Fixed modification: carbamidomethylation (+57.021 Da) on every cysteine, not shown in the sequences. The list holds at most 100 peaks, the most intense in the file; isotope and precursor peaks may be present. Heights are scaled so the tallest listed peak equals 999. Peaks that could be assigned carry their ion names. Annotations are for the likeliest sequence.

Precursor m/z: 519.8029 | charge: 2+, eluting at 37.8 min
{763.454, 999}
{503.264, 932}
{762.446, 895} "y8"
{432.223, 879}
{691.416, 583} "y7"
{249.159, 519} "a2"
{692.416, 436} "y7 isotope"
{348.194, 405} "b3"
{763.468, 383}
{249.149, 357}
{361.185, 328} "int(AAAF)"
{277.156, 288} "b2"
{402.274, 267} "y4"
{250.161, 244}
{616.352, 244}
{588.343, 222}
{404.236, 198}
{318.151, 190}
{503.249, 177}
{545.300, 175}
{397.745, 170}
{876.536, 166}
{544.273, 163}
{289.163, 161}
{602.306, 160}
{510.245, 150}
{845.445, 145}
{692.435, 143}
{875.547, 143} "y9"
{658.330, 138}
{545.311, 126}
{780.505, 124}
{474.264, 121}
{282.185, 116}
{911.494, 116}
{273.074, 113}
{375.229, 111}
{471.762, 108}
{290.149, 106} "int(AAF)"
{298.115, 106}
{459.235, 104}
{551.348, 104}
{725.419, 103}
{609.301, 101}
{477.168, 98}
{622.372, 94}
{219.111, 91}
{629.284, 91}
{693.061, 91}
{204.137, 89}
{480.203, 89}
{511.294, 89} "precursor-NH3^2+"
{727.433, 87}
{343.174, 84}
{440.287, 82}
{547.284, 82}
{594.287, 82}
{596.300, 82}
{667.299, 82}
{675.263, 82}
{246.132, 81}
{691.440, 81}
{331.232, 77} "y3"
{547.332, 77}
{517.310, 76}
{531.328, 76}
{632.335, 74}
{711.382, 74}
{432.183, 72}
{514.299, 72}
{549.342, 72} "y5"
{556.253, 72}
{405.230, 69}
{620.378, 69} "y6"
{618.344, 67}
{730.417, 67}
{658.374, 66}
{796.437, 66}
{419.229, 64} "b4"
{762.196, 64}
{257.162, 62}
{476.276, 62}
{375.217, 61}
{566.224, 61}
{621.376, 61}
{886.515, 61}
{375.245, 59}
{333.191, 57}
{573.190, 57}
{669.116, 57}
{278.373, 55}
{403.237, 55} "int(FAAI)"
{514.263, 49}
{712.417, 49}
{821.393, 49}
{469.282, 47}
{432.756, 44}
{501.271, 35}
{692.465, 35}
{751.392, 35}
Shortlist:
1) YLAAAFAAIK, probability 99%
Elemental formula: C51H79N11O12
Monoisotopic mass: 1037.5910 Da
Explained intensity: 28%
Cleavages seen: 7 of 9
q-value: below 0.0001

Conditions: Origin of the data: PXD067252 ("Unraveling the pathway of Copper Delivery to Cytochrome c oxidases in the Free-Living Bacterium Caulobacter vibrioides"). Sample: Caulobacter vibrioides NA1000. Conditions of this sample: strain: NA1000; material: whole cells. Digestion was done with trypsin. Acquired on timsTOF Pro.